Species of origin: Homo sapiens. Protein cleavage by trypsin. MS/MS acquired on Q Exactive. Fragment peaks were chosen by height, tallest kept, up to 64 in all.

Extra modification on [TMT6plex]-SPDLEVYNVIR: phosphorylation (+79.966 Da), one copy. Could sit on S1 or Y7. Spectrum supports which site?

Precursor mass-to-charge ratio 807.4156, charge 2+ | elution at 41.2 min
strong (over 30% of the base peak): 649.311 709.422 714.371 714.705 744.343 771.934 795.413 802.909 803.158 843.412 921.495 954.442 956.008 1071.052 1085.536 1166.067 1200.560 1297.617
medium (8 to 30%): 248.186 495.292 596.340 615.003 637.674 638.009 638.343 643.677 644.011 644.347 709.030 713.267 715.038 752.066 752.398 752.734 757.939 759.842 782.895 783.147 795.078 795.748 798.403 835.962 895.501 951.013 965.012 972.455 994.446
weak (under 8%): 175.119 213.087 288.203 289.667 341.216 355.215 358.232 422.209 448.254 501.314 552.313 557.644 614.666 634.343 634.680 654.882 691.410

The modification must be on Y7, not on S1, to fit y5 at 744.343, y6 at 843.412 and y10 at 1297.617. The modified site is Y7, giving [TMT6plex]-SPDLEVY[Phospho]NVIR.

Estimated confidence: very strong
Identified fragments: 175.12 (y1), 288.20 (y2), 501.31 (y4), 744.34 (y5), 843.41 (y6), 422.21 (y6(2+)), 972.46 (y7), 1085.54 (y8), 1200.56 (y9), 1297.62 (y10), 649.31 (y10(2+)), 954.44 (y7-H2O), 798.40 (precursor-H2O(2+))